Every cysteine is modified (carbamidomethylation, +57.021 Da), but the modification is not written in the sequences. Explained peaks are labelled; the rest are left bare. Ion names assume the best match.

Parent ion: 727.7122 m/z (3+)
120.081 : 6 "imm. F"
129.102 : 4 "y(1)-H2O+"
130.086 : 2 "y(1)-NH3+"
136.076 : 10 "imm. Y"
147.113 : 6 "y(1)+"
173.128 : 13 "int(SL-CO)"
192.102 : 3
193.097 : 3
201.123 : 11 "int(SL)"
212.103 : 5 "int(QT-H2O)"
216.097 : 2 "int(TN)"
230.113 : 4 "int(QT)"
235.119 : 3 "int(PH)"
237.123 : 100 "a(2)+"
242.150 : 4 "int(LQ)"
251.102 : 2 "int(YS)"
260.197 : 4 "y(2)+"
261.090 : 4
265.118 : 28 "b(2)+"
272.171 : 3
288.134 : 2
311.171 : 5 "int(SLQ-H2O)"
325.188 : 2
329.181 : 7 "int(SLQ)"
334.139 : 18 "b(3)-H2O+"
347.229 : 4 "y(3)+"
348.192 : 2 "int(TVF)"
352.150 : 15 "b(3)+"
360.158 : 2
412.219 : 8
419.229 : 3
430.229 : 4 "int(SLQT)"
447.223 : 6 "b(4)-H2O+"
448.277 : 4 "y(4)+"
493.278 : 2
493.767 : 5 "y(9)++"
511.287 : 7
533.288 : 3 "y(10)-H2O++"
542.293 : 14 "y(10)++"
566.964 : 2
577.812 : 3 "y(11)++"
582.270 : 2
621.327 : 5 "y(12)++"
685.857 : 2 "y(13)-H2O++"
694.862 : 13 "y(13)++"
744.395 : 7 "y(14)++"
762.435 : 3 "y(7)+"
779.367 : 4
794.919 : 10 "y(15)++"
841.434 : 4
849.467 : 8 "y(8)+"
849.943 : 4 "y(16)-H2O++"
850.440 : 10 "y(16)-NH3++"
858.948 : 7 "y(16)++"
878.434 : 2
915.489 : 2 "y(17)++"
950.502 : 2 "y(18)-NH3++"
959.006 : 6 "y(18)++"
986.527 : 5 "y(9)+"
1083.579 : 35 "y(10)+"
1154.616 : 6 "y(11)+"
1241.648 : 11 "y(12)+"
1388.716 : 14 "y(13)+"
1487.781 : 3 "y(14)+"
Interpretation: TYSLQTVFSAPHSTNVTSLK
Probability: 99%
Modifications: none; Formula: C97H153N25O32; Error: +1.6 ppm; Matched intensity: 89%; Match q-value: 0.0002; Source protein: WD40 repeat protein (A0A0F7SS55); Order not shown by the fragments: T1-Y2, T14-V16

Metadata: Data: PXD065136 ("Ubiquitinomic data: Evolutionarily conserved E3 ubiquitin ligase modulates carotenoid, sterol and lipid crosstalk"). Origin (species): Phaffia rhodozyma. Experimental condition: strain: CBS 6938; material: cells; time: 12 h culture; extract: K-ε-GG ubiquitin remnant peptide enrichment. Protein digestion was performed with trypsin. Mass spectrometer: Q Exactive HF-X. Fragmentation method: HCD.